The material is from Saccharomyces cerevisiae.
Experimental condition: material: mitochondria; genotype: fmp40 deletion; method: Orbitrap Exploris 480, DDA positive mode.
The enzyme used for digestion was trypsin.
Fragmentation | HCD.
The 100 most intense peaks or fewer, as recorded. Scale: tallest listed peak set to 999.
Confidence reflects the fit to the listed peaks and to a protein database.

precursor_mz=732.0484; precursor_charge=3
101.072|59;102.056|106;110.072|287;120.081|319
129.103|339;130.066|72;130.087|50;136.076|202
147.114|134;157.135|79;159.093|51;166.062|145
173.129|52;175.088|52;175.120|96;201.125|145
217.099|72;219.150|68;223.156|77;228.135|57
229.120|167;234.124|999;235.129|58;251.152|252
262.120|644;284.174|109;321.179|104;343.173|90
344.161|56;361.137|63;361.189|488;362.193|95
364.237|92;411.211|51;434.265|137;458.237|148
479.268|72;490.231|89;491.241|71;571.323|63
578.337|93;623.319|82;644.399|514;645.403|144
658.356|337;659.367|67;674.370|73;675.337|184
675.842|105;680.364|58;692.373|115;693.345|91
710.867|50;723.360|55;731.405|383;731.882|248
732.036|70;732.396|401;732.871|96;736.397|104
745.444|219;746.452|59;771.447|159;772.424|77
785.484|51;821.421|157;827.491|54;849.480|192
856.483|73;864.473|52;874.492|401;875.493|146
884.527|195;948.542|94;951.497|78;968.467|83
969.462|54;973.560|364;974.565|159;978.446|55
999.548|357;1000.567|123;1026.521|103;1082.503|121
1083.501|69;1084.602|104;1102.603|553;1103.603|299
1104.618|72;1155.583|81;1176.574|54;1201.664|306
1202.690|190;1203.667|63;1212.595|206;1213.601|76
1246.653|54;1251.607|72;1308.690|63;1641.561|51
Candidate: IHIDVNEM(+15.99)NIDLLSISSHK, confident
Monoisotopic mass: 2193.1100 Da
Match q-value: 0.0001
Protein: Cysteine desulfurase, mitochondrial (NFS1, P25374)
Measured neutral mass: 2193.123 Da
Order taken from the database: I1-H2
Matched peaks: 999.548 y9, 129.103 y1-H2O, 658.356 y6, 110.072 imm. H, 251.152 b2, 884.527 y8, 675.337 b6-NH3, 771.447 y7, 821.421 b7, 458.237 y4, 147.114 y1, 1082.503 b9, 692.373 b6, 284.174 y2, 102.056 imm. E, 578.337 b5, 364.237 b3, 968.467 b8, 223.156 a2, 674.370 b6-H2O, 479.268 b4, 1083.501 b9 M+1, 571.323 y5, 969.462 b8 M+1, 411.211 b7++, 130.087 y1-NH3
Likely also present: NFVEVETPILSSK, 2+, precursor 731.90. Ions: 262.120 b2, 321.179 y3, 361.189 b3, 434.265 y4, 490.231 b4, 644.399 y6, 874.492 y8, 973.560 y9, 1102.603 y10